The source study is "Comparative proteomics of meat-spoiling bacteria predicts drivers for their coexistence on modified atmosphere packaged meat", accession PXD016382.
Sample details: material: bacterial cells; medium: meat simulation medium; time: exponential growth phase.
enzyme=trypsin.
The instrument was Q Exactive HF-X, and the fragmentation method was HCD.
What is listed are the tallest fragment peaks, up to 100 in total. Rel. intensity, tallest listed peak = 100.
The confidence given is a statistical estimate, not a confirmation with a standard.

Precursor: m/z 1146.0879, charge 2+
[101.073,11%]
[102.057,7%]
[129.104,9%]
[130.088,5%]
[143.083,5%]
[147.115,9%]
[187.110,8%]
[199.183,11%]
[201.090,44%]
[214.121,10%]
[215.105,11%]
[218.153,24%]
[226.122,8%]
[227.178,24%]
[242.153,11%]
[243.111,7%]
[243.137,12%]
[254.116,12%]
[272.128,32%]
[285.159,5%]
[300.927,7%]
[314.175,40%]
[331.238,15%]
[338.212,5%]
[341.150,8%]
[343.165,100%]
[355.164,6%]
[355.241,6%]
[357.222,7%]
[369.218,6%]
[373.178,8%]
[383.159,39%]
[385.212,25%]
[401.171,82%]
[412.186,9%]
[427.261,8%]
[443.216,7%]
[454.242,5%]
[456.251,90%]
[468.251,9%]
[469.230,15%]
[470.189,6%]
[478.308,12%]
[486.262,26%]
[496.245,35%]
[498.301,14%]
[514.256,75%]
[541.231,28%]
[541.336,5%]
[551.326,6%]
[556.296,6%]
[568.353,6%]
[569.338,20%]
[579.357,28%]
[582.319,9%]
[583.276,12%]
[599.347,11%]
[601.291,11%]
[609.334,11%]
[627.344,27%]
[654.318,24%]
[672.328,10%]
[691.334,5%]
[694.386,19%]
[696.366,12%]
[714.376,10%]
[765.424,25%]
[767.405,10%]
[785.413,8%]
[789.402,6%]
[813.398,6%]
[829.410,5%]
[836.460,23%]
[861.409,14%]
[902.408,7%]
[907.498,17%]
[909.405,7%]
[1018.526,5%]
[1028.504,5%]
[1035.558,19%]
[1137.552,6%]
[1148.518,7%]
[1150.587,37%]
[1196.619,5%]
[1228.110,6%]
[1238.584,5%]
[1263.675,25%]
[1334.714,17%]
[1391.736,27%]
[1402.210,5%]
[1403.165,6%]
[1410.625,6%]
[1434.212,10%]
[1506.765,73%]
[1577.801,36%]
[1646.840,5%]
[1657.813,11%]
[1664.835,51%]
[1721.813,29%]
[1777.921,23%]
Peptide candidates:
1) EAAEILSAN[Deamidated]GAIDQAAADTFIAK, high, 99%
Calculated monoisotopic mass: 2290.1329 Da; Mass error: +12.4 ppm; Backbone bonds with an ion: 21 of 22; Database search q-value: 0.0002; From protein: Phosphoketolase family protein (KII88_08430, A0AB35G1H8); Location: 764-786; Order not fixed by the main ion series: E1-A2
Fragment matches: 147.115 (y_1+), 218.153 (y_2+), 331.238 (y_3+), 478.308 (y_4+), 579.357 (y_5+), 694.386 (y_6+), 765.424 (y_7+), 836.460 (y_8+), 907.498 (y_9+), 1035.558 (y_10+), 1150.587 (y_11+), 1263.675 (y_12+), 1334.714 (y_13+), 1391.736 (y_14+), 696.366 (y_14++), 1506.765 (y_15+), 1577.801 (y_16+), 789.402 (y_16++), 1664.835 (y_17+), 1777.921 (y_18+), 201.090 (b_2+), 272.128 (b_3+), 401.171 (b_4+), 514.256 (b_5+), 627.344 (b_6+), 714.376 (b_7+), 785.413 (b_8+), 1028.504 (b_11+), 129.104 (y_1-H2O+), 130.088 (y_1-NH3+), 1018.526 (y_10-NH3+), 254.116 (b_3-H2O+), 383.159 (b_4-H2O+), 496.245 (b_5-H2O+), 609.334 (b_6-H2O+), 767.405 (b_8-H2O+), 102.057 (a_1+), 373.178 (a_4+), 486.262 (a_5+), 599.347 (a_6+), 143.083 (int(AA)), 199.183 (int(IL-CO)), 214.121 (int(AAA)), 227.178 (int(IL)), 242.153 (int(GAI)), 243.137 (int(EI)), 314.175 (int(AEI)), 385.212 (int(AAEI)), 427.261 (int(AEIL)), 101.073 (immonium Q)